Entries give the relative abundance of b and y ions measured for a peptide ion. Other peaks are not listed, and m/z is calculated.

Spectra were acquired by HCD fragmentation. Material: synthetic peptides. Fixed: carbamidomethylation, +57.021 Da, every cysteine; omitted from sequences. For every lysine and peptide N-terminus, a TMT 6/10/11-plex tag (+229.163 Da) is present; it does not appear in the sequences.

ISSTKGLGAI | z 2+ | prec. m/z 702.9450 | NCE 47
132.102	7	y1
203.139	4	y2
343.254	100	b1
430.286	59	b2
488.305	17	y8^2
516.826	27	b6^2
517.318	58	b3
573.368	15	b7^2
601.879	10	b8^2
618.366	35	b4
637.398	4	b9^2
787.524	13	y6
888.572	12	y7
975.624	8	b5
1062.636	13	y9

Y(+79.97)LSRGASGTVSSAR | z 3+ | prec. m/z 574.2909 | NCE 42
175.119	100	y1
246.156	10	y2
333.188	10	y3
415.212	18	b4^2
420.220	45	y4
443.723	9	b5^2
473.200	26	b1
519.289	21	y5
524.778	8	y11^2
551.268	13	b8^2
568.294	49	y12^2
586.284	29	b2
601.792	17	b9^2
620.336	18	y6
624.836	8	y13^2
651.326	11	b10^2
673.316	15	b3
677.358	39	y7
694.842	7	b11^2
738.358	6	b12^2
764.390	35	y8
773.877	22	b13^2
835.427	14	y9
892.448	42	y10

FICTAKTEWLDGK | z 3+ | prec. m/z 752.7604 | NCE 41
376.276	64	y1
377.239	46	b1
433.297	100	y2
490.323	15	b2
548.324	25	y3
590.352	8	b6^2
650.353	10	b3
661.408	18	y4
705.397	26	b8^2
751.401	6	b4
798.436	8	b9^2
822.438	11	b5
847.488	12	y5
912.492	9	b11^2
940.521	5	y12^2
941.003	5	b12^2
976.530	6	y6
1077.578	7	y7

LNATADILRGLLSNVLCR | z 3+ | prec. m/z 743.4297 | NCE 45
175.119	53	y1
335.150	14	y2
343.254	26	b1
448.234	9	y3
457.297	29	b2
528.334	22	b3
547.302	8	y4
594.338	3	y10^2
599.361	5	b9^2
627.872	5	b10^2
629.382	21	b4
661.345	6	y5
684.414	5	b11^2
700.419	13	b5
707.422	21	y12^2
740.956	4	b12^2
748.377	19	y6
784.472	6	b13^2
815.446	100	b6
841.494	24	b14^2
861.461	15	y7
928.530	16	b7
943.517	4	y17^2
974.545	7	y8
1031.567	37	y9
1041.614	6	b8

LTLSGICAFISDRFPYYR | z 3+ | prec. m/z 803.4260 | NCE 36
175.119	94	y1
338.182	8	y2
343.254	42	b1
444.302	29	b2
451.238	100	y6^2
508.751	5	y7^2
552.267	5	y8^2
557.386	23	b3
598.298	35	y4
644.418	16	b4
701.440	78	b5
717.862	6	y11^2
745.367	31	y5
797.877	4	y12^2
814.524	58	b6
832.456	22	b13^2
882.930	12	y14^2
901.468	22	y6
905.990	13	b14^2
926.446	28	y15^2
974.554	24	b7
982.988	25	y16^2
1033.512	72	y17^2
1036.048	23	b16^2
1045.591	43	b8
1117.579	34	b17^2
1192.660	21	b9
1305.744	9	b10
1507.803	17	b12

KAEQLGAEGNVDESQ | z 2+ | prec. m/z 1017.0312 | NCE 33
147.076	27	y1
234.108	45	y2
363.151	5	y3
478.178	8	y4
577.246	5	y5
578.858	27	b7^2
587.428	19	b1
643.379	53	b8^2
658.465	8	b2
671.890	24	b9^2
691.289	1	y6
728.912	100	b10^2
748.311	4	y7
778.446	45	b11^2
787.508	15	b3
835.959	90	b12^2
877.353	2	y8
900.481	49	b13^2
915.566	16	b4
943.997	23	b14^2
948.391	1	y9
1005.412	3	y10
1028.651	16	b5
1085.672	8	b6
1156.709	10	b7
1285.752	8	b8
1342.773	2	b9
1456.816	1	b10

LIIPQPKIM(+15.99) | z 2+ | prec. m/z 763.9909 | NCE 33
279.137	1	y2
343.254	42	b1
456.338	74	b2
479.783	4	y6^2
536.325	1	y7^2
569.422	100	b3
624.926	23	b7^2
666.475	1	b4
681.468	34	b8^2
733.448	20	y4
794.534	13	b5
861.507	2	y5
958.559	50	y6
1071.643	10	y7
1184.727	6	y8